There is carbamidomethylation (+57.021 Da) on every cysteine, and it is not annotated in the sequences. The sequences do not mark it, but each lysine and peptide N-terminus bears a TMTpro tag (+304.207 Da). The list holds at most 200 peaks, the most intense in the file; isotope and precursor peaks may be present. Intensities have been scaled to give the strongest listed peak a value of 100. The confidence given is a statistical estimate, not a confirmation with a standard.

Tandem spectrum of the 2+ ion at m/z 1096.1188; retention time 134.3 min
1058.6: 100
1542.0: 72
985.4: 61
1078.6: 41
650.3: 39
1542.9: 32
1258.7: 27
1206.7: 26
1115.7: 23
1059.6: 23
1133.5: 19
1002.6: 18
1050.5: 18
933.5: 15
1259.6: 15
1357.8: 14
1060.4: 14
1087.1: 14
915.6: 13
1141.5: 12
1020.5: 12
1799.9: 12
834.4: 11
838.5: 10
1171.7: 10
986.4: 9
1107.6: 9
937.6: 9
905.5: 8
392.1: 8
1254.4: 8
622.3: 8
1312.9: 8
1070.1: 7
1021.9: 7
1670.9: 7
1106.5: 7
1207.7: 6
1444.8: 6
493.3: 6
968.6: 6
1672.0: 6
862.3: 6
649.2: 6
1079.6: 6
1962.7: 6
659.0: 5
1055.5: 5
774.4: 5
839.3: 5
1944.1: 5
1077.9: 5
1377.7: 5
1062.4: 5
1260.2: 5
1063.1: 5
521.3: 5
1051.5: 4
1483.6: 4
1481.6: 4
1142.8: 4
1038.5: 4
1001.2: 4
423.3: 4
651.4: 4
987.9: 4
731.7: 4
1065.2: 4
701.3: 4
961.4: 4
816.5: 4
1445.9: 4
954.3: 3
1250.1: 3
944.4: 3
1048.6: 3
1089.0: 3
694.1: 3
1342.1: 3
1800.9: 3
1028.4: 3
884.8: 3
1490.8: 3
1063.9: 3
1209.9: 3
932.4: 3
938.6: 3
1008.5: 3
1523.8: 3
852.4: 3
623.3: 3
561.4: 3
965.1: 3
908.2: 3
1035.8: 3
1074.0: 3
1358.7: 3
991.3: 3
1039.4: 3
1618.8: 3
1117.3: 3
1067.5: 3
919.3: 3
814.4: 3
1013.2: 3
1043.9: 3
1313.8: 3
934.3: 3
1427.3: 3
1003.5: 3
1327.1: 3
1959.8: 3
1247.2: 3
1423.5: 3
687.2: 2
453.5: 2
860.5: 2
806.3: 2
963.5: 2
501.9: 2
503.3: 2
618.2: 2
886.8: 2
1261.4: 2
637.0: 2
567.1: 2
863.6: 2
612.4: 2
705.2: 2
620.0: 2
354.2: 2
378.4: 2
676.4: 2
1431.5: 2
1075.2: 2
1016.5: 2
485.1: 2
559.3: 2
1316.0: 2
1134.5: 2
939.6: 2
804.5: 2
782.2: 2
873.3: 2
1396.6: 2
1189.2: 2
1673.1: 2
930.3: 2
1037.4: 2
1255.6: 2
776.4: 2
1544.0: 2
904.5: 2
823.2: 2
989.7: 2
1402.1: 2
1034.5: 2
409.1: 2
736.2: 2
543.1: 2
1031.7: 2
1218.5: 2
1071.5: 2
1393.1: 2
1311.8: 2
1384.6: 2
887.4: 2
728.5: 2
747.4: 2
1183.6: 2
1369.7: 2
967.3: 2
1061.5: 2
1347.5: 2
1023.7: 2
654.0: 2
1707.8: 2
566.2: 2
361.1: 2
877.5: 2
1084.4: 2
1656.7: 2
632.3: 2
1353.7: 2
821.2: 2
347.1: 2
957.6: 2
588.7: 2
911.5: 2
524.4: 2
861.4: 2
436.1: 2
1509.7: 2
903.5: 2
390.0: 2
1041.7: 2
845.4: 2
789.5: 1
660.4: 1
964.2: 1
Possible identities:
1. SEEPSVSIPFLQTALLR - near certain, 99%
Calculated mass: 2190.2221 Da; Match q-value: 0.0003; Protein's organism: Homo sapiens; Order taken from the database: P9-F10, T13-R17
Assigned peaks: b1 (392.1), a2 (493.3), b2-18 (503.3), b2 (521.3), a3 (622.3), b3 (650.3), b3 M+1 (651.4), a5 (806.3), b5 (834.4), a6 (905.5), b6 (933.5), b6 M+1 (934.3), b7-18 (1002.6), b7 (1020.5), y9 (1058.6), y9 M+1 (1059.6), p-18^2 (1087.1), b8-18 (1115.7), b8 (1133.5), b8 M+1 (1134.5), y10 (1171.7), y11 (1258.7), y11 M+1 (1259.6), y12 (1357.8), y12 M+1 (1358.7), b10 (1377.7), y13 (1444.8), y13 M+1 (1445.9), b11 (1490.8), y14 (1542.0), y14 M+1 (1542.9), b12 (1618.8), y15 (1670.9), y15 M+1 (1672.0), y16 (1799.9), y16 M+1 (1800.9)

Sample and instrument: Sample species: Homo sapiens. The sample: strain: HEK293; material: streptavidin pulldown of cell lysate; extract: biotinylated proteins (BASU proximity labelling, streptavidin enrichment); mixed conditions: ZIKV sfRNA-BoxB or control RNA motif, Zika virus or mock infection. Enzymatic digestion was performed using trypsin. Fragmentation by CID; spectra measured on Q Exactive HF. Fragment m/z values are accurate only to about 0.5.